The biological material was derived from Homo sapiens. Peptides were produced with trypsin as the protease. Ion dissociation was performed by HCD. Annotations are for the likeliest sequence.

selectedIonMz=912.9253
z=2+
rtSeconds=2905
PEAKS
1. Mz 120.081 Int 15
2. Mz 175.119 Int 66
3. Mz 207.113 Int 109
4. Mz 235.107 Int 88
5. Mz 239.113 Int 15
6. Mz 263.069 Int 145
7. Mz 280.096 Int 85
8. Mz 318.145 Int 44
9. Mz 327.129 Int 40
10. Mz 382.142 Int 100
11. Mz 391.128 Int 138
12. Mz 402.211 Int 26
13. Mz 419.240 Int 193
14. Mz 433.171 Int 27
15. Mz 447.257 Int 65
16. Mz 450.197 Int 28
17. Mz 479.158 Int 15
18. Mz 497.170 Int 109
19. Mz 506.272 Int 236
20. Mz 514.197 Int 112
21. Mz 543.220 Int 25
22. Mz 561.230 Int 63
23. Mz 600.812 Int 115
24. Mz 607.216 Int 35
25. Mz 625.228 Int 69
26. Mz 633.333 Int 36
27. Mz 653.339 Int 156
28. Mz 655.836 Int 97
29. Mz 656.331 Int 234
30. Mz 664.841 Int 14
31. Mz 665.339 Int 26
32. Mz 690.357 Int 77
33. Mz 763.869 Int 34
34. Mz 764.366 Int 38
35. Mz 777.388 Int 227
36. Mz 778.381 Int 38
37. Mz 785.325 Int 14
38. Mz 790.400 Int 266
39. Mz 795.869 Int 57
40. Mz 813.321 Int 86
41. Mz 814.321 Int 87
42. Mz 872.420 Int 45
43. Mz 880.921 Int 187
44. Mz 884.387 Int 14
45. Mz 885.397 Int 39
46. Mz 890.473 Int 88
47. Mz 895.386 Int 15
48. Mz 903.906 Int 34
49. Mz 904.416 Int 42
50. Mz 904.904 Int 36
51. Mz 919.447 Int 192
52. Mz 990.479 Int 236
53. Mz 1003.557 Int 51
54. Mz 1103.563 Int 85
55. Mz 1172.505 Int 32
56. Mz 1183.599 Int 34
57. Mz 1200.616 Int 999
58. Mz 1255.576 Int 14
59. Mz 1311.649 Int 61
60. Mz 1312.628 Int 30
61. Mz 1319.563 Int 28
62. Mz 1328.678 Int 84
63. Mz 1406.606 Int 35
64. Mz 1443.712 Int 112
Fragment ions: 175.119 y1 +R; 419.240 y3 +PF; 506.272 y4 +S; 653.339 y5 +F; 790.400 y6 +H; 919.447 y7 +E; 990.479 y8 +A; 1103.563 y9 +L; 1200.616 y10 +P; 600.812 y10 2+; 1328.678 y11 +Q; 664.841 y11 2+; 1443.712 y12 +D; 795.869 y13 2+ +M[+15.9949]; 235.107 b2 +SF; 382.142 b3 +M[+15.9949]; 497.170 b4 +D; 625.228 b5 +Q; 1172.505 b10; 1319.563 b11 +F; 1406.606 b12 +S; 402.211 y3-NH3; 1183.599 y10-NH3; 1311.649 y11-NH3; 655.836 y11-H2O 2+; 656.331 y11-NH3 2+; 763.869 y13-CH4SO 2+; 318.145 b3-CH4SO; 433.171 b4-CH4SO; 479.158 b4-H2O; 561.230 b5-CH4SO; 607.216 b5-H2O; 1255.576 b11-CH4SO; 207.113 a2; 880.921 precursor-CH4SO 2+; 904.416 precursor-NH3 2+; 263.069 int. M[+15.9949]D; 391.128 int. M[+15.9949]DQ; 120.081 imm F; 764.366 y13-CH4SO 2+ isotope
Ranking:
1) SFM[+15.9949]DQPLAEHFSPFR - 99%
Modifications: oxidation on M3
Precursor error: +3.3 ppm
Cleavages seen: 12 of 14
Protein: S-phase kinase-associated protein 2 (SKP2, Q13309)
Protein's organism: Homo sapiens
Observed mass: 1823.836 Da
Residues the ladder does not order: S1-F2, P13-F14